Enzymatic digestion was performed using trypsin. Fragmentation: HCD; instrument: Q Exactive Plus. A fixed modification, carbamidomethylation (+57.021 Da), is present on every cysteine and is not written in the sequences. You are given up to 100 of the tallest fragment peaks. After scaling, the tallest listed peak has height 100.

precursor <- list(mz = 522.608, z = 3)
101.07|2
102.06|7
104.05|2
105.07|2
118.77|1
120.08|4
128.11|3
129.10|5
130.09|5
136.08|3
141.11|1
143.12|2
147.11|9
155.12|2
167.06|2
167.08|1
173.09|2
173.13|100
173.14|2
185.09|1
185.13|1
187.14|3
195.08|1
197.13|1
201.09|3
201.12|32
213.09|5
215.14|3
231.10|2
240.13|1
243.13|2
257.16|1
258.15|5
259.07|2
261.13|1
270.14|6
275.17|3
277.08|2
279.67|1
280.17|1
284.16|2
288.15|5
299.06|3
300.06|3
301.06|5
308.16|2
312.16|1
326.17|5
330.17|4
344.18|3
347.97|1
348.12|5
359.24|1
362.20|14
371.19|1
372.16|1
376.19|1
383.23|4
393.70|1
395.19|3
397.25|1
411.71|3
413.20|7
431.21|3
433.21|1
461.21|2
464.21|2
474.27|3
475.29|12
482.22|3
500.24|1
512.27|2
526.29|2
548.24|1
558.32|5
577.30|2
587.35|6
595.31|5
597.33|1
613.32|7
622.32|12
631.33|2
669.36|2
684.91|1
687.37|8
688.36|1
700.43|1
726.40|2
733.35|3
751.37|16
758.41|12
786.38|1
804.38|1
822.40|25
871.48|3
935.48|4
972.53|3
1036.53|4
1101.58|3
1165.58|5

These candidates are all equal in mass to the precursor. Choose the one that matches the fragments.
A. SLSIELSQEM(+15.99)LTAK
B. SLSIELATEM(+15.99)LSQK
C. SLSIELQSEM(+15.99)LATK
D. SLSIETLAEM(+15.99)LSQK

D fits best. Counting the matched b and y ions gives 5 for A, 11 for B, 5 for C and 15 for D.

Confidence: 99%
Annotation:
101.07 Imm-Q
102.06 Imm-E
104.05 Imm-M
129.10 y1-H2O
130.09 y1-NH3
147.11 y1
173.09 y3-NH3++
173.13 a2
185.13 int LA
187.14 int TL-CO
197.13 int TL-H2O
201.09 int AE
201.12 b2
213.09 int ET-H2O
215.14 int TL
231.10 int ET
243.13 int IE
257.16 y2-H2O
258.15 y2-NH3
259.07 int EM(+15.99)-H2O
261.13 int M(+15.99)L
270.14 b3-H2O
275.17 y2
277.08 int EM(+15.99)
288.15 b3
312.16 int SIE-H2O
326.17 int IET-H2O
330.17 int SIE
344.18 int IET
348.12 int AEM(+15.99)
362.20 y3
376.19 y6++
383.23 b4-H2O
411.71 y7++
431.21 int SIET
461.21 int LAEM(+15.99)
475.29 y4
512.27 b5-H2O
558.32 y5-CH4SO
613.32 b6-H2O
622.32 y5
631.33 b6
687.37 y6-CH4SO
726.40 b7-H2O
733.35 y6-H2O
751.37 y6
758.41 y7-CH4SO
822.40 y7
935.48 y8
1036.53 y9
1101.58 y10-CH4SO
1165.58 y10